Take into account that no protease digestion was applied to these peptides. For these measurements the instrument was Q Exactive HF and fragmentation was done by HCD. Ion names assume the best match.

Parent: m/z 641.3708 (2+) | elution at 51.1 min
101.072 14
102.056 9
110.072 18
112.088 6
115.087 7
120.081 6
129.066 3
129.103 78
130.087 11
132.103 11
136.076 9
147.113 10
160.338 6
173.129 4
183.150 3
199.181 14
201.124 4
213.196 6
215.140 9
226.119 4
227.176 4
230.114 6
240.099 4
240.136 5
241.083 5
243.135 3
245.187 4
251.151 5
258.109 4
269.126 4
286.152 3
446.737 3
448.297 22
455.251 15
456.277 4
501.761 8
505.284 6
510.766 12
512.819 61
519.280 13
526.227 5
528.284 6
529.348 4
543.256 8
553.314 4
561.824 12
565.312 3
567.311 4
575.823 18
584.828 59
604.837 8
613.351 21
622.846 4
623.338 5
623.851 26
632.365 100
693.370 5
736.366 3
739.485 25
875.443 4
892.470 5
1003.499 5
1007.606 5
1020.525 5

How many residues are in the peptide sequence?
10 residues in total.

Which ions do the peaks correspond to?
y1 at 132.103, y2 at 245.187, y4 at 529.348, y6 at 739.485, y7^2+ at 448.297, y8^2+ at 512.819, b2 at 258.109, b4 at 543.256, b7^2+ at 455.251, b8^2+ at 519.280, b9^2+ at 575.823, y2-H2O at 227.176, y8-NH3 at 1007.606, b2-H2O at 240.099, b2-NH3 at 241.083, b4-NH3 at 526.227, b6-NH3 at 736.366, b7-NH3 at 892.470, b7-NH3^2+ at 446.737, b8-NH3 at 1020.525, b8-NH3^2+ at 510.766, b9-NH3^2+ at 567.311, a1 at 101.072, a2 at 230.114, p-H2O^2+ at 632.365, int. ER at 286.152, E immonium at 102.056, R-NH3 immonium at 112.088

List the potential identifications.
QEERPIRQIL
Est. probability: 99%

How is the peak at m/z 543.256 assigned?
The ion observed at m/z 543.256 is b4. It represents the first 4 residues (QEER), charge 1+.

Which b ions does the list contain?
b2, b4, b7, b8 and b9.